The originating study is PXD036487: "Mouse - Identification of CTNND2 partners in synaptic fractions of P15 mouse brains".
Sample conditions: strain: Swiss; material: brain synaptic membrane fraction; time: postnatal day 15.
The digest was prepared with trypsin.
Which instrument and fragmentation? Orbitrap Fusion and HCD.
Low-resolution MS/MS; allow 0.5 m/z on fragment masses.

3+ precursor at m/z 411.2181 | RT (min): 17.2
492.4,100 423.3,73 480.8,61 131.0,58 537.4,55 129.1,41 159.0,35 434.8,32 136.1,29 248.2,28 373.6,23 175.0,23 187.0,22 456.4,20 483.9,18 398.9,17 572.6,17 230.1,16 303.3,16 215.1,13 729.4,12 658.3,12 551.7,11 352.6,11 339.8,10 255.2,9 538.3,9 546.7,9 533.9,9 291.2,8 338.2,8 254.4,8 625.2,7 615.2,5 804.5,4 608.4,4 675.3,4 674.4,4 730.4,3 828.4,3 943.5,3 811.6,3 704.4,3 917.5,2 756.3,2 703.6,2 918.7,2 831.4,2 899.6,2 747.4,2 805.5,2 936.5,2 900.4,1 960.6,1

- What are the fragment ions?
  175.0 -> y1, 230.1 -> y3^2+, 675.3 -> y5, 338.2 -> y5^2+, 373.6 -> y6^2+, 423.3 -> y7^2+, 960.6 -> y8, 480.8 -> y8^2+, 537.4 -> y9^2+, 572.6 -> y10^2+, 159.0 -> b2, 658.3 -> y5-17, 828.4 -> y7-17, 943.5 -> y8-17, 131.0 -> a2

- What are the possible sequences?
  1. SALDVASEQRR: 99%

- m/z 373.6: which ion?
  The annotation at m/z 373.6 is y6^2+, which stands for the last 6 residues (ASEQRR), charge 2+.